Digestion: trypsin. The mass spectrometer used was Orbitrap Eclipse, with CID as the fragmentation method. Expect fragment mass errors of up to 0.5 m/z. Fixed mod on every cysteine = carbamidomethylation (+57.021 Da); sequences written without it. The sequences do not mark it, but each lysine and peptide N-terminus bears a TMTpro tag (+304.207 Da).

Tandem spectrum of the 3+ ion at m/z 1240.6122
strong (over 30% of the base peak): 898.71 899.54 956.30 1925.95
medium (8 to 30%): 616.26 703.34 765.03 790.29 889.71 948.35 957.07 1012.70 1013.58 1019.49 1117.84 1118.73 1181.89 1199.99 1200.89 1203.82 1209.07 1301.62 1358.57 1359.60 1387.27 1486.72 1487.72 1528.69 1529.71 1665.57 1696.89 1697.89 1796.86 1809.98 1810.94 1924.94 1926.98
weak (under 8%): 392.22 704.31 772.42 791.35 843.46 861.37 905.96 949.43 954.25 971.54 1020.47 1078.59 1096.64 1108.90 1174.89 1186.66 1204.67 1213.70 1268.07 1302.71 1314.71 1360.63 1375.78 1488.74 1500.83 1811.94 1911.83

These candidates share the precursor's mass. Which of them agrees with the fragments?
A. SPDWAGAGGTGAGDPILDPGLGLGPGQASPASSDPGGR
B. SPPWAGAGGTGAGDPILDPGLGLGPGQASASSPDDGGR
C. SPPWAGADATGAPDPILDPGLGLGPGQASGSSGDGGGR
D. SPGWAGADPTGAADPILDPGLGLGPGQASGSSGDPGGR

Option B. Totals of matched b and y ions: 8 for A, 28 for B, 12 for C and 3 for D.

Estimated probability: 99%
Peaks accounted for: 898.71 = y20++, 1925.95 = b18 isotope, 956.30 = y21++, 1117.84 = y24++, 1924.94 = b18, 1012.70 = y22++, 1358.57 = y15, 1487.72 = b14 isotope, 1486.72 = b14, 948.35 = y10, 1359.60 = y15 isotope, 1810.94 = b17 isotope, 1809.98 = b17, 790.29 = y8, 765.03 = y17++, 1697.89 = b16 isotope, 1203.82 = y26++, 1181.89 = b23++, 1696.89 = b16, 1528.69 = y17, 616.26 = y6, 703.34 = y7, 1529.71 = y17 isotope, 1019.49 = y11, 1301.62 = y14, 1096.64 = b21++, 1302.71 = y14 isotope, 949.43 = y10 isotope, 1186.66 = b10, 971.54 = b7, 1314.71 = b12, 843.46 = b5, 791.35 = y8 isotope, 1020.47 = y11 isotope, 772.42 = b4, 861.37 = y9, 1268.07 = y28++, 392.22 = b1